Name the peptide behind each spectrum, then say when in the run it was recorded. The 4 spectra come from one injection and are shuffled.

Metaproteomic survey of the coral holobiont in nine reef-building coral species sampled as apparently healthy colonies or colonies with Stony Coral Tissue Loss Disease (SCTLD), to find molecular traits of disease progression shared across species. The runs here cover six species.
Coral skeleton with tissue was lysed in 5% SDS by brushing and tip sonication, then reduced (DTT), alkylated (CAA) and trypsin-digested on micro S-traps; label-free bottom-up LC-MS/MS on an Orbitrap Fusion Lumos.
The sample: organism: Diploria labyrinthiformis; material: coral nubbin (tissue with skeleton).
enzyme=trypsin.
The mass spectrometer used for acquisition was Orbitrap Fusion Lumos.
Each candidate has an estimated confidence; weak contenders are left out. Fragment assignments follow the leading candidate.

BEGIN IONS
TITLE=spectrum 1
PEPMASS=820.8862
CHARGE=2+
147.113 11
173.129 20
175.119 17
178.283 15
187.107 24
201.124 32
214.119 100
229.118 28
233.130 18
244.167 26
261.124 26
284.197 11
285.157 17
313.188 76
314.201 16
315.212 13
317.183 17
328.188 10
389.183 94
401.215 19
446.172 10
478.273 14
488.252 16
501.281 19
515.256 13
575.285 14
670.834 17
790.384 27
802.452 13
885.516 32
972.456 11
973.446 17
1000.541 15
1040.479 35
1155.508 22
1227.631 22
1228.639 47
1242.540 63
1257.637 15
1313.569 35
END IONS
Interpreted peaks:
  175.119 y1 +R
  401.215 y3 +PE
  515.256 y4 +N
  790.384 y6 +FQ
  1040.479 y8 +SY
  1155.508 y9 +D
  1242.540 y10 +S
  1313.569 y11 +A
  229.118 b2 +LD
  328.188 b3 +V
  201.124 a2
Top candidate: LDVASDSYFQNPER
ID confidence: confident, 99%
tR = 44.9 min

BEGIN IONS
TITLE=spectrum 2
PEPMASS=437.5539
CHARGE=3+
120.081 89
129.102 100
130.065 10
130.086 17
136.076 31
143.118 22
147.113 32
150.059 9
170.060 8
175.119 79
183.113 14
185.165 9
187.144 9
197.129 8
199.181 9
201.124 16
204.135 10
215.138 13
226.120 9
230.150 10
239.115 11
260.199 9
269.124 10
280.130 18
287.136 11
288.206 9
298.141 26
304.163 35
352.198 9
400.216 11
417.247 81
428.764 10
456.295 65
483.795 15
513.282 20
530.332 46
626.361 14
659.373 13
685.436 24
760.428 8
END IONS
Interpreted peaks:
  175.119 y1 +R
  304.163 y2 +E
  417.247 y3 +I
  530.332 y4 +L
  659.373 y5 +E
  287.136 y2-NH3
  400.216 y3-NH3
  120.081 imm. F
Top candidate: FKDM[Oxidation]NELIER
ID confidence: confident, 99%
tR = 56.2 min

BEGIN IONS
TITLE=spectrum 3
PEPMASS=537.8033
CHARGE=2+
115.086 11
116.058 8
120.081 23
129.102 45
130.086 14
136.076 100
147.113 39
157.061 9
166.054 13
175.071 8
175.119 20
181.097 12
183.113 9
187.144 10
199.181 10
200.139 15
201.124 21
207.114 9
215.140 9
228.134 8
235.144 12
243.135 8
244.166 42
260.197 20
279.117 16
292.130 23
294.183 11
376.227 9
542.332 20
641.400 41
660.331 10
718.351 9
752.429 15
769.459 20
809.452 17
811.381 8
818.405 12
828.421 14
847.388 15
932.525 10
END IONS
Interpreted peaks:
  147.113 y1 +K
  244.166 y2 +P
  542.332 y5 +ANL
  641.400 y6 +V
  769.459 y7 +Q
  932.525 y8 +Y
  718.351 b7
  129.102 y1-H2O
  130.086 y1-NH3
  752.429 y7-NH3
  115.086 a2
  200.139 int(QV-CO)
  228.134 int(QV)
  292.130 int(YQ)
  136.076 imm. Y
Top candidate: AAYQVANLPK
ID confidence: confident, 99%
tR = 37.5 min

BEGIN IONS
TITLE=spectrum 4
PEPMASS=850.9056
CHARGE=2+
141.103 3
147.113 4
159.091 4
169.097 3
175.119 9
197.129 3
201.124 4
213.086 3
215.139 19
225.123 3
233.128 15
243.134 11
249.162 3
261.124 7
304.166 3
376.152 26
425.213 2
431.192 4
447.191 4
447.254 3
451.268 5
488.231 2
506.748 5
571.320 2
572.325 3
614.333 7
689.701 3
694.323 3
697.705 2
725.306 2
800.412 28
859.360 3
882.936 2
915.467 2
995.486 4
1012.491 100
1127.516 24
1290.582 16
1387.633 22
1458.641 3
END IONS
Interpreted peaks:
  175.119 y1 +R
  451.268 y3 +YI
  614.333 y4 +Y
  800.412 y5 +W
  1012.491 y7 +PD
  506.748 y7++
  1127.516 y8 +D
  1290.582 y9 +Y
  1387.633 y10 +P
  694.323 y10++
  243.134 b2 +EL
  225.123 b2-H2O
  215.139 a2
  141.103 int(AP-CO)
  169.097 int(AP)
  213.086 int(DP)
  233.128 int(PY-CO)
  261.124 int(PY)
  376.152 int(PYD)
  447.191 int(APYD)
  159.091 imm. W
Top candidate: ELAPYDPDWYYIR
ID confidence: confident, 99%
tR = 66.3 min